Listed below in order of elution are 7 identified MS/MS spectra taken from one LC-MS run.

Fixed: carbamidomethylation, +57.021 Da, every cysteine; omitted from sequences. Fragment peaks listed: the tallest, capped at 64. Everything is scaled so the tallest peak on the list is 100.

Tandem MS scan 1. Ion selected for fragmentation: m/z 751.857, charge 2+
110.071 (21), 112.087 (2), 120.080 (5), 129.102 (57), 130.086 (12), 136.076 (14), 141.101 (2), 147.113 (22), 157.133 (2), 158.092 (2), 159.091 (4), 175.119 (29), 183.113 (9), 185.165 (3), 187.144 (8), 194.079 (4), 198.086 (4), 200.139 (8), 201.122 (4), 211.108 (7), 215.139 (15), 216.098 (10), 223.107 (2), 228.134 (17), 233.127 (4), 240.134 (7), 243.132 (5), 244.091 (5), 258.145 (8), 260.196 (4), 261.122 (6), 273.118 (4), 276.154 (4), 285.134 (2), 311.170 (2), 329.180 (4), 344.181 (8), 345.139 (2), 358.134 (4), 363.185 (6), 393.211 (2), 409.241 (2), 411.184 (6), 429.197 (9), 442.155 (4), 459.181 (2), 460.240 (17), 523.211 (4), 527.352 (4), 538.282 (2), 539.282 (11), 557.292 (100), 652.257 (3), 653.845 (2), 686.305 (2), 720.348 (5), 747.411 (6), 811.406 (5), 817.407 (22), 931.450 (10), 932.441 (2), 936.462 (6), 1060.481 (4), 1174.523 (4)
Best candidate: LNTNENPYPPSEK - firm
Share of listed intensity explained: 66%; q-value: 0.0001; Order not shown by the fragments: L1-N2
Peak assignments:
129.10 y1-H2O
130.09 y1-NH3
136.08 imm(Y)
147.11 y1
198.09 internal-NT-H2O
200.14 a2
211.11 b2-NH3
216.10 internal-NT
228.13 b2
233.13 internal-PY-CO
244.09 internal-NE
258.15 y2-H2O
261.12 internal-PY
276.15 y2
311.17 b3-H2O
329.18 b3
345.14 internal-TNE
358.13 internal-NEN
363.19 y3
411.18 internal-PPSE
459.18 internal-NTNE
460.24 y4
539.28 y5-H2O
557.29 y5
686.31 b6
720.35 y6
817.41 y7
931.45 y8
1060.48 y9
1174.52 y10

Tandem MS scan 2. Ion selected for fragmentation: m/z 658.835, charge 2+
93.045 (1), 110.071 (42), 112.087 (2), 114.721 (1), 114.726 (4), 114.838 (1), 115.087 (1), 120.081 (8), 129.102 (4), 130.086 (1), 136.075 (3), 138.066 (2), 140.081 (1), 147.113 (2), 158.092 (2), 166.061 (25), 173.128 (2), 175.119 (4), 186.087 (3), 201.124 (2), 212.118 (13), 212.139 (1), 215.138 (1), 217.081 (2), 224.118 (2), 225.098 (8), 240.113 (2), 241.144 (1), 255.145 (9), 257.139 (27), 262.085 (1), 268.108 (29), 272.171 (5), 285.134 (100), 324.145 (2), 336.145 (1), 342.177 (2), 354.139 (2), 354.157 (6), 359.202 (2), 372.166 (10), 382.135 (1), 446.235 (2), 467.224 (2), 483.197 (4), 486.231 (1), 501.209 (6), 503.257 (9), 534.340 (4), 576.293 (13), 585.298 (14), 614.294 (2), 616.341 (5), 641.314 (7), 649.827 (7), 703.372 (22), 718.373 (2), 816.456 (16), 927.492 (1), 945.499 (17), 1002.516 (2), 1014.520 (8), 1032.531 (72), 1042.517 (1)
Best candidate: FHSEISLGSSPR - firm
Share of listed intensity explained: 78%; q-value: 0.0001; Order not shown by the fragments: none
Peak assignments:
110.07 imm(H)
112.09 imm(R-NH3)
120.08 imm(F)
158.09 y1-NH3
173.13 internal-IS-CO
175.12 y1
201.12 internal-IS
217.08 internal-SE
225.10 internal-HS
255.15 y2-NH3
257.14 a2
272.17 y2
285.13 b2
342.18 y3-NH3
354.14 internal-HSE
354.16 b3-H2O
359.20 y3
372.17 b3
446.24 y4
467.22 internal-HSEI
483.20 b4-H2O
486.23 y5-NH3
501.21 b4
503.26 y5
576.29 y11-H2O++
585.30 y11++
614.29 b5
616.34 y6
649.83 p-H2O++
703.37 y7
816.46 y8
927.49 y9-H2O
945.50 y9
1014.52 y10-H2O
1032.53 y10

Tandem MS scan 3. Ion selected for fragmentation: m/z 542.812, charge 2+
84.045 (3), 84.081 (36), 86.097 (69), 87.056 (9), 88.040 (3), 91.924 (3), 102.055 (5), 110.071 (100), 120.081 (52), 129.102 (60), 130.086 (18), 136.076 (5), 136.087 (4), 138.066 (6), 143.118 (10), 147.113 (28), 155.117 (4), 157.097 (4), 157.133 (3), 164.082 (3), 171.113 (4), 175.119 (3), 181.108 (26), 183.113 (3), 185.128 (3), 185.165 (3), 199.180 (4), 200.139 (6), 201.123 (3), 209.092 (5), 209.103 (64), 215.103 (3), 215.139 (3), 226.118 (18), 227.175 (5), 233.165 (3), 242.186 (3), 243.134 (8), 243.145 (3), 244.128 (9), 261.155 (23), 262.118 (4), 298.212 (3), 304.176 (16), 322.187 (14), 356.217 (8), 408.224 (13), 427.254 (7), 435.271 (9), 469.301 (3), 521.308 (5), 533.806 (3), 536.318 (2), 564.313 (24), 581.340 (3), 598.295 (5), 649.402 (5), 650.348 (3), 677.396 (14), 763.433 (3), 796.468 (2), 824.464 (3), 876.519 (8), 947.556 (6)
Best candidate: HALLEIFNK - firm
Share of listed intensity explained: 87%; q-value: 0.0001; Order not shown by the fragments: none
Peak assignments:
84.05 imm(E-H2O)
84.08 imm(K-NH3)
86.10 imm(L/I)
87.06 imm(N)
102.06 imm(E)
110.07 imm(H)
120.08 imm(F)
129.10 y1-H2O
130.09 y1-NH3
147.11 y1
157.13 internal-AL-CO
181.11 a2
185.13 internal-AL
199.18 internal-LL-CO
209.10 b2
215.14 internal-LE-CO
227.18 internal-LL
243.13 internal-LE
243.15 y2-H2O
244.13 y2-NH3
261.16 y2
262.12 internal-FN
298.21 internal-ALL
304.18 b3-H2O
322.19 b3
356.22 internal-LLE
408.22 y3
427.25 internal-ALLE
435.27 b4
469.30 internal-LLEI
521.31 y4
533.81 p-H2O++
536.32 a5
564.31 b5
649.40 a6
650.35 y5
677.40 b6
763.43 y6
796.47 a7
824.46 b7
876.52 y7
947.56 y8

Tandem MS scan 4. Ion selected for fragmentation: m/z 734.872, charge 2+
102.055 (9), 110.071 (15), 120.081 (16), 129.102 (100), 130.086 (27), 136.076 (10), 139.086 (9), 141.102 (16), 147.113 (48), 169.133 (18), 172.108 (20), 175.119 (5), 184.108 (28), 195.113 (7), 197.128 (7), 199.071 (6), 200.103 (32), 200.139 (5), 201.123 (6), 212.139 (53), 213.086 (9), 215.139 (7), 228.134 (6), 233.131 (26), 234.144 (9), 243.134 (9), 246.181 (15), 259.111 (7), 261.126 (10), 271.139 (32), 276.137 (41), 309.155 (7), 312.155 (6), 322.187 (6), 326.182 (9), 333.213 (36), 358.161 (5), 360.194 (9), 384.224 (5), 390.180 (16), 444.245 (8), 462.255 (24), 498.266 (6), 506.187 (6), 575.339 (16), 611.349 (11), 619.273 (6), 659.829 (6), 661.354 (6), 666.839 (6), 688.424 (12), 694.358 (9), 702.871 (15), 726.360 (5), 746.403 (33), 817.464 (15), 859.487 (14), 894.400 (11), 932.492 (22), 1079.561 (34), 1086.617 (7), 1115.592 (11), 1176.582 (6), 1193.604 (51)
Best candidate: M[Oxidation]KNFDELLESVK - firm
Share of listed intensity explained: 59%; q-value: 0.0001; Order not shown by the fragments: none
Peak assignments:
102.06 imm(E)
120.08 imm(F)
129.10 y1-H2O
130.09 y1-NH3
147.11 y1
212.14 b2-CH4SO
246.18 y2
259.11 b2-NH3
276.14 b2
326.18 b3-CH4SO
333.21 y3
358.16 internal-DEL
390.18 b3
444.25 y4-H2O
462.26 y4
506.19 internal-NFDE
575.34 y5
661.35 y11++
688.42 y6
702.87 p-CH4SO++
726.36 p-NH3++
817.46 y7
894.40 b7
932.49 y8
1079.56 y9
1176.58 y10-NH3
1193.60 y10

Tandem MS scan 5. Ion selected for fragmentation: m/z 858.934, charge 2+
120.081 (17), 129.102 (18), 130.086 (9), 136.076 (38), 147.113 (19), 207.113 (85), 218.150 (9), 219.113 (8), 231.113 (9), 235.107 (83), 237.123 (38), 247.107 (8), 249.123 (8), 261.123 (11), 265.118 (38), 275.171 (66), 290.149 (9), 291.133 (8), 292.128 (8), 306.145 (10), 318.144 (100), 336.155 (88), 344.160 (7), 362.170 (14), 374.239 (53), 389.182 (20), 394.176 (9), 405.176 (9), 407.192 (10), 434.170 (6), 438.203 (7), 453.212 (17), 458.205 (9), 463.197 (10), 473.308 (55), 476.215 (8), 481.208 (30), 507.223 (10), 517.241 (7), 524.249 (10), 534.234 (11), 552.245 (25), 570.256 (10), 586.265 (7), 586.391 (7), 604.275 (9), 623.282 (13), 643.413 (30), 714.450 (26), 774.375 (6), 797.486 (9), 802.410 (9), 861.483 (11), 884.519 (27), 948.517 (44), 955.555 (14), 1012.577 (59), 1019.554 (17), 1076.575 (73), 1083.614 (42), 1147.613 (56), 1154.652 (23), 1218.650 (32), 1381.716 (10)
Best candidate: SFTYAAGASM[Oxidation]AGIVVGAK - firm
Share of listed intensity explained: 87%; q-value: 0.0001; Order not shown by the fragments: S1-F2
Peak assignments:
120.08 imm(F)
129.10 y1-H2O
130.09 y1-NH3
136.08 imm(Y)
147.11 y1
207.11 a2
218.15 y2
231.11 internal-FT-H2O
235.11 b2
237.12 internal-TY-CO
247.11 internal-TY-H2O
249.12 internal-FT
265.12 internal-TY
275.17 y3
306.15 internal-YAA
318.14 b3-H2O
336.16 b3
374.24 y4
389.18 internal-M[Oxidation]AGI
407.19 internal-TYAA
473.31 y5
481.21 b4-H2O
552.25 b5-H2O
570.26 b5
586.39 y6
623.28 b6-H2O
643.41 y7
714.45 y8
797.49 y9-CH4SO
861.48 y9
884.52 y10-CH4SO
948.52 y10
955.56 y11-CH4SO
1012.58 y12-CH4SO
1019.55 y11
1076.58 y12
1083.61 y13-CH4SO
1147.61 y13
1154.65 y14-CH4SO
1218.65 y14
1381.72 y15

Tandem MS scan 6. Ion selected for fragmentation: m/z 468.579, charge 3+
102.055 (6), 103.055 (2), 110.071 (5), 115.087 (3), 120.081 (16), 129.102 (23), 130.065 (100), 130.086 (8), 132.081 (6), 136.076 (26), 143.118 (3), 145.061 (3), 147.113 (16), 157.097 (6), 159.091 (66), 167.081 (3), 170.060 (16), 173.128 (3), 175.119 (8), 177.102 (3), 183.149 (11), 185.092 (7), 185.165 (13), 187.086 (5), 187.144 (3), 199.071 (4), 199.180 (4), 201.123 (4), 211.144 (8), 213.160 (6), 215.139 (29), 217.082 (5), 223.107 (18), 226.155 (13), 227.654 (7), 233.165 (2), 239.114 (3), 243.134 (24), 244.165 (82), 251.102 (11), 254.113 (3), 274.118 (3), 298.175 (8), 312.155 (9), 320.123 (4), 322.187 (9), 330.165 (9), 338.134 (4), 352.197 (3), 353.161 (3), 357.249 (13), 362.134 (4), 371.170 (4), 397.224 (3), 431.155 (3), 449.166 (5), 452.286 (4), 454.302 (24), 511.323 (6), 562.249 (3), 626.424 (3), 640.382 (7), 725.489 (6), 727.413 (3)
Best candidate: IESYSPSWPLPK - firm
Share of listed intensity explained: 64%; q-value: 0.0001; Order not shown by the fragments: I1-E2, Y4-P6
Peak assignments:
102.06 imm(E)
129.10 y1-H2O
130.09 y1-NH3
136.08 imm(Y)
147.11 y1
157.10 internal-SP-CO
159.09 imm(W)
167.08 internal-SP-H2O
183.15 internal-PL-CO
185.09 internal-SP
199.07 internal-ES-H2O
211.14 internal-PL
215.14 a2
217.08 internal-ES
223.11 internal-SY-CO
226.16 y2-H2O
227.65 y4++
243.13 b2
244.17 y2
251.10 internal-SY
274.12 internal-SW
312.16 b3-H2O
320.12 internal-SYS-H2O
330.17 b3
338.13 internal-SYS
353.16 internal-PSW-H2O
357.25 y3
371.17 internal-PSW
397.22 internal-WPL
454.30 y4
562.25 b5-H2O
640.38 y5
727.41 y6

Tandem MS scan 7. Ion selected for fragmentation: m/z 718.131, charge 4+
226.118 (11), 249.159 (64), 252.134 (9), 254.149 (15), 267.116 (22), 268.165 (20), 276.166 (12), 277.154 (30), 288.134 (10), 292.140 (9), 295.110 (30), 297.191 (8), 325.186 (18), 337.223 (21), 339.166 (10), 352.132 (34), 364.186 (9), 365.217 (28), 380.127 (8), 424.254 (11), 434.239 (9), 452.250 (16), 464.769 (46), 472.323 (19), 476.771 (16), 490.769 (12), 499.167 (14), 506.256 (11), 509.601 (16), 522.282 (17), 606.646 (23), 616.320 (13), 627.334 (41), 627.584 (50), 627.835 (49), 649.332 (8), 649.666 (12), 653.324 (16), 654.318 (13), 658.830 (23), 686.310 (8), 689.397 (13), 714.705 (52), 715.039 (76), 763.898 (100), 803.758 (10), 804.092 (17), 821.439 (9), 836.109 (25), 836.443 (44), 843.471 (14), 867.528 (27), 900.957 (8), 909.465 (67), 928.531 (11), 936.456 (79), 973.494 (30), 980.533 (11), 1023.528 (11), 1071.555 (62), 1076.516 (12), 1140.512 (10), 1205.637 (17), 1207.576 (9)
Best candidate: YLSPPGLPVGAPGHPLGTDDQGRDLLAR - good
Share of listed intensity explained: 68%; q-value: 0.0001; Order not shown by the fragments: Y1-L2, P5-L7, P8-V9, G10-A11, P12-H14, P15-L16, G17-D19, Q21-D24, L25-R28
Peak assignments:
226.12 internal-GAP
249.16 a2
252.13 internal-PPG
254.15 internal-PVG
268.17 internal-PGL
277.15 b2
292.14 internal-PGH
325.19 internal-PVGA
339.17 internal-SPPG
364.19 b3
365.22 internal-PPGL
464.77 y8++
472.32 y4
509.60 y14+++
522.28 y9++
606.65 y17+++
627.33 y25++++
627.58 y25++++ iso1
627.84 y25++++ iso2
649.33 y19+++
649.67 y19+++ iso1
658.83 y12++
714.71 y21+++
715.04 y21+++ iso1
763.90 y14++
803.76 y24+++
804.09 y24+++ iso1
836.11 y25+++
836.44 y25+++ iso1
900.96 y17-NH3++
909.47 y17++
928.53 y8
973.49 y19++
1071.56 y21++
Apparently also in the isolation window: M[Oxidation]FGM[Oxidation]PWFTETR (2+, m/z 717.81): y2 276.17, b2 295.11, b3 352.13, b4 499.17, y4 506.26, y5 653.32, y7 936.46, y9 1140.51

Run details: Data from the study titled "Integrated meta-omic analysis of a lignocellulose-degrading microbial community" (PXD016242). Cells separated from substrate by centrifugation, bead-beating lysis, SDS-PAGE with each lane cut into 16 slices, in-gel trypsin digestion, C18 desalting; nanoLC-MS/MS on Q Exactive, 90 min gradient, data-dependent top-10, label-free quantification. Conditions of this sample: organism: SEM1b microbial consortium (Ruminiclostridium thermocellum, Coprothermobacter proteolyticus, Methanothermobacter thermautotrophicus and others); material: cells from culture; medium: spruce cellulose medium; time: 13 h. Proteolysis: trypsin. Fragmentation: HCD; instrument: Q Exactive.